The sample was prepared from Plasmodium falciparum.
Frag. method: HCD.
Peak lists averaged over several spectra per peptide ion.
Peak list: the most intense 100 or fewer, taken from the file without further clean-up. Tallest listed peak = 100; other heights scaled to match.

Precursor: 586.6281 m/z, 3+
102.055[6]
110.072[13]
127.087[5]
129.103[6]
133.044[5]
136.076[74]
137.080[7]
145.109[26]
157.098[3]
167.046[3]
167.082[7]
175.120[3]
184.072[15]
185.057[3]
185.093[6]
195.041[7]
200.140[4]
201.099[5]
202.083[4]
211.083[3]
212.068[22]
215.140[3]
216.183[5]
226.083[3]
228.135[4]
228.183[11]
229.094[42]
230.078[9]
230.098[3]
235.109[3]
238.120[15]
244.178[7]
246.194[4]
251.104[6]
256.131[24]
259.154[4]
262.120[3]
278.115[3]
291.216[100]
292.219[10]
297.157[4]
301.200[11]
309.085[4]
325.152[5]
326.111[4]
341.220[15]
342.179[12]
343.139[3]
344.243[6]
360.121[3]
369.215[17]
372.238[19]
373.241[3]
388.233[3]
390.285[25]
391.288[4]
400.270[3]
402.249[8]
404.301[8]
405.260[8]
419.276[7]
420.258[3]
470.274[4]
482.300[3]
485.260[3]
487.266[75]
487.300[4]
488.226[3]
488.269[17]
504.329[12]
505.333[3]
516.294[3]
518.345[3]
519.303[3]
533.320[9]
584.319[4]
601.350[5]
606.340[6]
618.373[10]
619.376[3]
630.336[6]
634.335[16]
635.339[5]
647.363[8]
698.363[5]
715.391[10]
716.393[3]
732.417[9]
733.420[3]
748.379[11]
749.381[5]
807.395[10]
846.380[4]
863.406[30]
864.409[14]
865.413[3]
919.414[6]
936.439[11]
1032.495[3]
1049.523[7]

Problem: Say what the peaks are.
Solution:
291.216,y1 +K[iTRAQ4plex]
390.285,y2 +V
504.329,y3 +N
618.373,y4 +N
732.417,y5 +N
244.178,b1 +[iTRAQ4plex]-V
301.200,b2 +G
372.238,b3 +A
487.266,b4 +D
634.335,b5 +F
748.379,b6 +N
863.406,b7 +D
487.300,y3-NH3
601.350,y4-NH3
715.391,y5-NH3
846.380,b7-NH3
216.183,a1
344.243,a3
606.340,a5
201.099,NN-CO internal
202.083,ND-CO internal
229.094,NN internal
230.078,ND internal
262.120,FN internal
278.115,YN internal
343.139,NNN internal
136.076,imm(Y)
145.109,cleaved tag
137.080,imm(Y)+i
230.098,NN internal+i
292.219,y1+i
373.241,b3+i
391.288,y2+i
488.269,b4+i
505.333,y3+i
619.376,y4+i
635.339,b5+i
716.393,y5-NH3+i
733.420,y5+i
749.381,b6+i
864.409,b7+i
865.413,b7+2i

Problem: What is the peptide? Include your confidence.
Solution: [iTRAQ4plex]-VGADFNDYNNNVK[iTRAQ4plex] [99%]

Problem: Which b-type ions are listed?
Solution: b1, b2, b3, b4, b5, b6 and b7.

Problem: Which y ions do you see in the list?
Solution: y1, y2, y3, y4 and y5.